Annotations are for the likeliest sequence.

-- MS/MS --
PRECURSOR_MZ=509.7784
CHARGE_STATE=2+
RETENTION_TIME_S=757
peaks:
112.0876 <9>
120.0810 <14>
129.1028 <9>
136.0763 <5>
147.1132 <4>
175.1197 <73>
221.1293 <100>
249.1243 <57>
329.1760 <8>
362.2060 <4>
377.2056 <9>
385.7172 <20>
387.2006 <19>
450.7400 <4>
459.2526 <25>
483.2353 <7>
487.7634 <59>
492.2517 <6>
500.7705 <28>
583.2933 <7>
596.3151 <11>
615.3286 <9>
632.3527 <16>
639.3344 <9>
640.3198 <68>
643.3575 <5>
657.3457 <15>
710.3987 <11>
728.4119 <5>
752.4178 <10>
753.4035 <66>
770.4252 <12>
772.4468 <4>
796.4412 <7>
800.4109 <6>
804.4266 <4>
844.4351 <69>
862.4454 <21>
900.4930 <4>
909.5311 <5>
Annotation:
- y1, 175.1197
- y3, 387.2006
- y6, 657.3457
- y6++, 329.1760
- y7, 770.4252
- y7++, 385.7172
- y8++, 459.2526
- b2, 249.1243
- b3, 362.2060
- b6, 632.3527
- b8, 844.4351
- y5-NH3, 583.2933
- y6-H2O, 639.3344
- y6-NH3, 640.3198
- y7-H2O, 752.4178
- y7-NH3, 753.4035
- y7-NH3++, 377.2056
- y8-NH3++, 450.7400
- b6-NH3, 615.3286
- a2, 221.1293
- p-H2O++, 500.7705
- immonium R-NH3, 112.0876
- immonium F, 120.0810
Putative IDs: {"TFLGGRPDR": "99%"}
Monoisotopic mass: 1017.5356 Da | Precursor mass error: +6.5 ppm | Share of listed intensity explained: 79% | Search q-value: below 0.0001 | Protein match: glutamate synthase (NADPH) (DVU_1823, Q72B16) | Residues: 141-149 | Organism: Nitratidesulfovibrio vulgaris | Measured neutral mass: 1017.542 Da | Order taken from the database: G4-R6, P7-D8

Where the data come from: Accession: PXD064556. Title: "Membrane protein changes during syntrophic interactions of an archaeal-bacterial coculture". The study's record names Nitratidesulfovibrio vulgaris str. Hildenborough and Methanococcus maripaludis S2. Peptides were produced with trypsin as the protease. Measured on Orbitrap Exploris 480 (HCD).